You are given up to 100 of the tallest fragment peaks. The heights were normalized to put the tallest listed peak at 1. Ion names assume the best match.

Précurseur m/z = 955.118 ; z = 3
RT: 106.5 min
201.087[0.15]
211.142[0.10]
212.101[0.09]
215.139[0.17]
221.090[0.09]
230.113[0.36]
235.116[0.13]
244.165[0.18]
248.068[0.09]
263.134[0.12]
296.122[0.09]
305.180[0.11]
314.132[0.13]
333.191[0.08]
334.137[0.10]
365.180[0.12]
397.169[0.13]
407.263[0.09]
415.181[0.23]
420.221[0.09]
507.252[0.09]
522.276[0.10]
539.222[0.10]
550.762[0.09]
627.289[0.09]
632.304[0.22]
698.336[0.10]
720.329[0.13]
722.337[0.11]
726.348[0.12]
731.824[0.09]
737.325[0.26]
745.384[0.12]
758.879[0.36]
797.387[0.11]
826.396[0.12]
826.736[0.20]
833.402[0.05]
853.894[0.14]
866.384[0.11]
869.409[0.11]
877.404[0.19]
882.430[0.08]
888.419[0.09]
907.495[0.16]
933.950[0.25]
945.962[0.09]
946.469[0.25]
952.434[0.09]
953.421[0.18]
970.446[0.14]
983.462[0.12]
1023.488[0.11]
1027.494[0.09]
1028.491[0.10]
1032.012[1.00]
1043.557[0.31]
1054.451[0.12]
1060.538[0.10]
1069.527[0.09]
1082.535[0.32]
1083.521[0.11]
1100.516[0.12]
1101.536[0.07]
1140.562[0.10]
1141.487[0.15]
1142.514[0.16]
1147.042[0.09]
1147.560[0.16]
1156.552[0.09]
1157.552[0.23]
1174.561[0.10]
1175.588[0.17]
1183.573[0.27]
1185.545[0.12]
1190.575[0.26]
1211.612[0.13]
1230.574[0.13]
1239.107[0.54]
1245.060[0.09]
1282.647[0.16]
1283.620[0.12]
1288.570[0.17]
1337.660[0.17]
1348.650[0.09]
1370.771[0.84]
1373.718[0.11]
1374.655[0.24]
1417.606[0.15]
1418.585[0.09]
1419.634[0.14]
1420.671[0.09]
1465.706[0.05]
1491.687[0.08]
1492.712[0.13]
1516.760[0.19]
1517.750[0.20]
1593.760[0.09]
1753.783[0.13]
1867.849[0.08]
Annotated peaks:
b_2 201.087
int PSE-H2O 296.122
y_3 305.180
int PSE 314.132
int PSET 415.181
y_15 2+ 797.387
y_23 3+ 826.396
y_23 3+ iso1 826.736
y_16 2+ 877.404
y_9 907.495
y_17 2+ 933.950
y_19-NH3 2+ 1023.488
y_19 2+ 1032.012
y_20 2+ 1082.535
y_21 2+ 1147.042
y_22 2+ 1190.575
y_23-NH3 2+ 1230.574
y_23 2+ 1239.107
y_13 1337.660
y_14 1465.706
y_15 1593.760
y_16 1753.783
Top hit: AEWPSETPVLC(+57.02)QQC(+57.02)GGRPGVTFTSAK, high, 99%
Modifications: carbamidomethylation on C11 and carbamidomethylation on C14
Elemental formula: C123H191N35O40S2
Calculated monoisotopic mass: 2862.3429 Da
Bonds covered: 13 of 25
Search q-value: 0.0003
Order taken from the database: A1-E2, P8-V9, C14-R17, P18-T23, S24-K26

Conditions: Organism(s): Mus musculus. Sample conditions: genotype: wild type. The sample was digested using trypsin. The instrument in this experiment was Q Exactive Plus; ions were fragmented by HCD.